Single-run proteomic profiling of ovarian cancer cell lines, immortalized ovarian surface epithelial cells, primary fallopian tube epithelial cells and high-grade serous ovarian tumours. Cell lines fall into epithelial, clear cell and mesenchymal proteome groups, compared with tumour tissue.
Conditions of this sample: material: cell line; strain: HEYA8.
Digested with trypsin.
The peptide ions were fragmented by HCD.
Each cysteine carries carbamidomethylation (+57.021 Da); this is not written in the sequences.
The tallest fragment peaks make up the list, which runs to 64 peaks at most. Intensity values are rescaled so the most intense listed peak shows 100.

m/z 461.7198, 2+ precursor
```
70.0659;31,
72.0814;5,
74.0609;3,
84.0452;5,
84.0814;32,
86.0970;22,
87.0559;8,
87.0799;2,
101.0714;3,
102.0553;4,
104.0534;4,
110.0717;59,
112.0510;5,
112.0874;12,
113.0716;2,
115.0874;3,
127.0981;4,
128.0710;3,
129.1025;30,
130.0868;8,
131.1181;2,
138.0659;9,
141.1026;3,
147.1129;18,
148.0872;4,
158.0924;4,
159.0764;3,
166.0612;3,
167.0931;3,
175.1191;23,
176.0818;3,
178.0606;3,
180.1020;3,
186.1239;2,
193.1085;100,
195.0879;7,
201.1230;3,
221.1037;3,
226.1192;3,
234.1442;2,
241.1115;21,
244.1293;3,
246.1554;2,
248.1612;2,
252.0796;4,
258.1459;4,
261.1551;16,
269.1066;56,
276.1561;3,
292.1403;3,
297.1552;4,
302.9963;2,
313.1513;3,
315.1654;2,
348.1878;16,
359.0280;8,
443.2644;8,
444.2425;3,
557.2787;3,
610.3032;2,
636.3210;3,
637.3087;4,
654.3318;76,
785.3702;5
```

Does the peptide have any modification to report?
Modifications to report: none.

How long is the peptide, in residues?
8 residues.

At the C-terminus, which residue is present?
Arginine, i.e. R.

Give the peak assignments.
175.12 -> y1 +R; 557.28 -> y5; 654.33 -> y6 +P; 785.37 -> y7 +M; 269.11 -> b2 +HM; 158.09 -> y1-17; 636.32 -> y6-18; 637.31 -> y6-17; 241.11 -> a2; 167.09 -> internal GH-28; 195.09 -> internal GH; 292.14 -> internal PGH; 70.07 -> immonium P; 74.06 -> immonium T; 104.05 -> immonium M; 110.07 -> immonium H; 112.09 -> immonium R-17

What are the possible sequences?
#1 HMPGHTSR 98%

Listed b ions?
b2.

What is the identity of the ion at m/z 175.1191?
The ion at m/z 175.1191 is y1, corresponding to the last residue (R), charge 1+.

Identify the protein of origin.
General transcription factor IIH subunit 2-like protein (GTF2H2C, Q6P1K8), residues 158 to 165; number of other genes with the same peptide: 1.